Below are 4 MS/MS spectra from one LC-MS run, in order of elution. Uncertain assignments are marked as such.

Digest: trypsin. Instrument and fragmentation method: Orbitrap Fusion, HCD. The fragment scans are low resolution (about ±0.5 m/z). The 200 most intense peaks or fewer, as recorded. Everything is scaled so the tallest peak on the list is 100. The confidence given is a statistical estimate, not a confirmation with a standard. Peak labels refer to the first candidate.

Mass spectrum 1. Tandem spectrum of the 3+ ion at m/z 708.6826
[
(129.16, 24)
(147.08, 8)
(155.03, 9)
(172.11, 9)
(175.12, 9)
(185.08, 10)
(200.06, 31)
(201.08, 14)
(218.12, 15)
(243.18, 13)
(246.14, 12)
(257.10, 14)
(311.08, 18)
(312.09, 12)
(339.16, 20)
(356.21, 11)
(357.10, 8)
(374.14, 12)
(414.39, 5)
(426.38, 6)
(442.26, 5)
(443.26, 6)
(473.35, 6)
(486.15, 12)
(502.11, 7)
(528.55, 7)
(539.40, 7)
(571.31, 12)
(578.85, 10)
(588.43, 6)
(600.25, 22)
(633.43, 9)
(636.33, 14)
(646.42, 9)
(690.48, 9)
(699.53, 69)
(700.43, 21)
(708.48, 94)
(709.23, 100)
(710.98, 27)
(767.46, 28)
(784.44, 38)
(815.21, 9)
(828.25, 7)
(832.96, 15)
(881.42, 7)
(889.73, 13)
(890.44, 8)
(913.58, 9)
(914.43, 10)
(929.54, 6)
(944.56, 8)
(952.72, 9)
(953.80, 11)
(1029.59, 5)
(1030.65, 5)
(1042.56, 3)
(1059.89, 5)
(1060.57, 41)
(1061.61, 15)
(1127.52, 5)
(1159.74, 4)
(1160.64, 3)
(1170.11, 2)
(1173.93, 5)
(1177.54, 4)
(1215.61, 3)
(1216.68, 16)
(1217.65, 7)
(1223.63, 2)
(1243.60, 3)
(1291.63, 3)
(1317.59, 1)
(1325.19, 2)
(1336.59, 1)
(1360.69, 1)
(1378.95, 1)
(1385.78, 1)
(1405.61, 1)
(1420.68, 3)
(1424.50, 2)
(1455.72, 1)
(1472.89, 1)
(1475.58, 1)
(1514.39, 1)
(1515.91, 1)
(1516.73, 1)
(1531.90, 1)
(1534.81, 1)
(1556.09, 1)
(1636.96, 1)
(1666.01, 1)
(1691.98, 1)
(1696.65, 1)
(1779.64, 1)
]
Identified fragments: no ion series assigned
Best candidate: unknown

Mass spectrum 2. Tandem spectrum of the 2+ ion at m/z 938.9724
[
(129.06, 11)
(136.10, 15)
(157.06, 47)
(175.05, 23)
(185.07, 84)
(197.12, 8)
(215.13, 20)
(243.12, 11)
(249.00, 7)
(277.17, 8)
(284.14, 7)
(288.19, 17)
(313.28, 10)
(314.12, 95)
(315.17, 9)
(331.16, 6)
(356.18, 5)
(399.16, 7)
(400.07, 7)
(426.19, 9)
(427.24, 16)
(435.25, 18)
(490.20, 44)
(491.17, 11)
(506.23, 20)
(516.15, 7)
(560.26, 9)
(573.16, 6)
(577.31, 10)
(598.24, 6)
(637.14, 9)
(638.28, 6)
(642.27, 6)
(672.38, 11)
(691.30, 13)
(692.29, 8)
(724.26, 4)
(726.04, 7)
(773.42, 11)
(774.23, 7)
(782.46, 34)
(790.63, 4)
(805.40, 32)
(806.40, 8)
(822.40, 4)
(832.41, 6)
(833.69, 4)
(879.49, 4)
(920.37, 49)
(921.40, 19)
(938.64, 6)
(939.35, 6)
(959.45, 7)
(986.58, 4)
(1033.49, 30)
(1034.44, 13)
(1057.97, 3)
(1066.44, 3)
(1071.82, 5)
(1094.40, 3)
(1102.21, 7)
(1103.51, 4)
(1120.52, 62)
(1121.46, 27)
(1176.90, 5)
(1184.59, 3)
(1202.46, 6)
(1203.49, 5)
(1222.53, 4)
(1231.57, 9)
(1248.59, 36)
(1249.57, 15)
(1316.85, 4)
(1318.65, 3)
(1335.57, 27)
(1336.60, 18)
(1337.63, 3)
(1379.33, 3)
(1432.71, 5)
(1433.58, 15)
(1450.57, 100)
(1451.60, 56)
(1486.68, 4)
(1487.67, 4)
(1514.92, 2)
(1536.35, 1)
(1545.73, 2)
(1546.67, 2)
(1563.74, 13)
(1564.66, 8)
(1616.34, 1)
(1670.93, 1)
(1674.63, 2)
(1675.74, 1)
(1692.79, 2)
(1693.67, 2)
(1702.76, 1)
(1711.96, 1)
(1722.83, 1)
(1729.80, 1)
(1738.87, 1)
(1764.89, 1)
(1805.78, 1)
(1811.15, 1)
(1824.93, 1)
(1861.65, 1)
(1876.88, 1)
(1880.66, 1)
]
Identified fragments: 1450.57 (y13); 314.12 (b3); 185.07 (b2); 1120.52 (y10); 1451.60 (y13 13C); 920.37 (y8); 157.06 (a2); 1248.59 (y11); 782.46 (y14++); 805.40 (y7); 1033.49 (y9); 1121.46 (y10 13C); 1335.57 (y12); 175.05 (y1); 506.23 (y4); 921.40 (y8 13C); 1336.60 (y12 13C); 435.25 (y3); 288.19 (y2); 427.24 (b4); 1249.57 (y11 13C); 1433.58 (y13-NH3); 691.30 (y6); 1034.44 (y9 13C); 1563.74 (y14); 773.42 (y14-H2O++); 577.31 (y5); 1231.57 (y11-NH3); 560.26 (y5-NH3); 806.40 (y7 13C); 1564.66 (y14 13C); 726.04 (y13++); 399.16 (a4); 1432.71 (y13-H2O); 1103.51 (y10-NH3); 1318.65 (y12-NH3); 1693.67 (y15 13C); 1546.67 (y14-NH3); 1692.79 (y15); 1545.73 (y14-H2O); 1702.76 (b16)
Best candidate: ALEIN(deam)SQSLDNNAAFIR
How sure: 65%
Also possible: ALEINSQ(deam)SLDNNAAFIR, probability 30%
Same sequence; the site is what is uncertain.

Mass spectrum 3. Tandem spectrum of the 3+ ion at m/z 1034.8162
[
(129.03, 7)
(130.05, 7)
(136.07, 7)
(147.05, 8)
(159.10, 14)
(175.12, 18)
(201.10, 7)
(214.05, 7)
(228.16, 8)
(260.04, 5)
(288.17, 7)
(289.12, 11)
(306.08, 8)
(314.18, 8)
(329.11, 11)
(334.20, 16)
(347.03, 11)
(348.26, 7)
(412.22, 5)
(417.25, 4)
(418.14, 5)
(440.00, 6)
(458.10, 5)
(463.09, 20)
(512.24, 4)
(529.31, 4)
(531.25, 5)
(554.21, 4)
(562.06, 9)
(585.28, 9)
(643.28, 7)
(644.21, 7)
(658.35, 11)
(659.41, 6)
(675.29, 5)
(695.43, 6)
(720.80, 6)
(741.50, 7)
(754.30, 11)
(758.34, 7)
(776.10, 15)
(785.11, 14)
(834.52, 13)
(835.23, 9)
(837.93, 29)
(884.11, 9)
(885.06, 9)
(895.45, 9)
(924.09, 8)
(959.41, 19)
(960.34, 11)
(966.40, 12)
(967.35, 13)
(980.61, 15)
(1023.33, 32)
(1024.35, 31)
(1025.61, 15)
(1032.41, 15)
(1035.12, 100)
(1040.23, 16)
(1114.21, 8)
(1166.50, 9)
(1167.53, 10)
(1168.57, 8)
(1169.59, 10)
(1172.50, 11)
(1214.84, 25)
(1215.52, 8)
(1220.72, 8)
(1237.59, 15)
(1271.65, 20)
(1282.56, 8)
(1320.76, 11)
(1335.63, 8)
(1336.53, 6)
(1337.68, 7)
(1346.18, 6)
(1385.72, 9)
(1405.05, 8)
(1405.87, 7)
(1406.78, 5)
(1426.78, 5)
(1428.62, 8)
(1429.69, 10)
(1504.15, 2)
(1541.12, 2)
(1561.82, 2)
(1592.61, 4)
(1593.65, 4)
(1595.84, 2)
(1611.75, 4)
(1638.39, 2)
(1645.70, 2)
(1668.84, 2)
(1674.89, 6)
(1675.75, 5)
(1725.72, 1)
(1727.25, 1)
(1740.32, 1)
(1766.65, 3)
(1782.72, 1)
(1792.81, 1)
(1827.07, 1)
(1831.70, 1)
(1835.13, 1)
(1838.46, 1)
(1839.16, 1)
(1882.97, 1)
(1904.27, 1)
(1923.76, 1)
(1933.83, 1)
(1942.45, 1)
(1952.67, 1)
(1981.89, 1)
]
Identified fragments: 1023.33 (y10); 1214.84 (y22++); 175.12 (y1); 1040.23 (b18++); 1237.59 (y12); 159.10 (immonium W); 785.11 (b13++); 834.52 (b14++); 966.40 (y9); 289.12 (y3); 884.11 (b15++); 288.17 (b2); 643.28 (y6-H2O); 136.07 (immonium Y); 214.05 (y2-H2O); 720.80 (b12++); 260.04 (a2); 675.29 (b6); 531.25 (b4); 512.24 (y10++); 1766.65 (b15); 1645.70 (y16-H2O)
Best candidate: WTDQSGQDRYTTEVVVN(deam)VGGTM(ox)QMLGGR
How sure: 70%
Also possible: WTDQSGQDRYTTEVVVNVGGTM(ox)QMLGGR selected as M+1, probability 10%; FWEVISDEHGIDPTGSYHGDSDLQLER, probability 5%

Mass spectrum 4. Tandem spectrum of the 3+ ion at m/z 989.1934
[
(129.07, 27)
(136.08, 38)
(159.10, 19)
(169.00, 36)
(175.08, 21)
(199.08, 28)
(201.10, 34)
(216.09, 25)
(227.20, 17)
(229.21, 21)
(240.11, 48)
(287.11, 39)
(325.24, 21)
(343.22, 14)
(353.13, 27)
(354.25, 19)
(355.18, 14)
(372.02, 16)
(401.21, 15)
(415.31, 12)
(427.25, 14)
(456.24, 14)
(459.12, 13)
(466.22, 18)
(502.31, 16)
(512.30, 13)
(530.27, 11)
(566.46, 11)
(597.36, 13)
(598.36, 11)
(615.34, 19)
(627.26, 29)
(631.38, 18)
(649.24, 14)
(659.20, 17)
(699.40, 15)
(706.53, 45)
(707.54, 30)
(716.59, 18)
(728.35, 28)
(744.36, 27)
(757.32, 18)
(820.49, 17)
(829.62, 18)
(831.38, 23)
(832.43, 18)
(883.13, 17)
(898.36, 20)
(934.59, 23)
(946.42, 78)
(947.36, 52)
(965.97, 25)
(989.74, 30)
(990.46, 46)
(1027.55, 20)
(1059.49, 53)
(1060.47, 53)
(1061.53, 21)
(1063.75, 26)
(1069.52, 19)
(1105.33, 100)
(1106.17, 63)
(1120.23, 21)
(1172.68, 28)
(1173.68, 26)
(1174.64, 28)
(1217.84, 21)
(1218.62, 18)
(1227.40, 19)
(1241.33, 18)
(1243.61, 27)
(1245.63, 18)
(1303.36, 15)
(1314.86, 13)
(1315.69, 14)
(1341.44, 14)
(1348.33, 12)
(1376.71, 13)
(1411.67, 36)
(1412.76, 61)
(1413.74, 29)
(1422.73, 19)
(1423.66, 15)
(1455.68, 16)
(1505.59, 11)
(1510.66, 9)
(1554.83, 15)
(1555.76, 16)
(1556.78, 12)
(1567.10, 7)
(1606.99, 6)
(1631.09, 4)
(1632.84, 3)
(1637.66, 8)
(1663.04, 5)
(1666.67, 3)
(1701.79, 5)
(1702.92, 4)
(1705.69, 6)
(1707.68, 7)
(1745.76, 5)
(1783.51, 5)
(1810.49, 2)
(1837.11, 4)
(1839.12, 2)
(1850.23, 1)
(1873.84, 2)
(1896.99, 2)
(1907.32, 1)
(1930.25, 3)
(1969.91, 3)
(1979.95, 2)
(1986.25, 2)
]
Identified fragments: 946.42 (y8); 1059.49 (y9); 947.36 (y8 13C); 706.53 (y13++); 287.11 (b3); 1411.67 (y13); 1172.68 (y10); 728.35 (b14++); 199.08 (b2-NH3); 1243.61 (y11); 744.36 (y6); 1173.68 (y10 13C); 216.09 (b2); 831.38 (y7); 175.08 (y1); 615.34 (y5); 1455.68 (b14); 502.31 (y4); 1555.76 (b15 13C); 699.40 (b7); 1554.83 (b15); 597.36 (y5-H2O); 530.27 (y9++); 1510.66 (y14)
Best candidate: SQAIEGLVKAN(deam)DIDVPAALIDSEIDVLR
How sure: 55%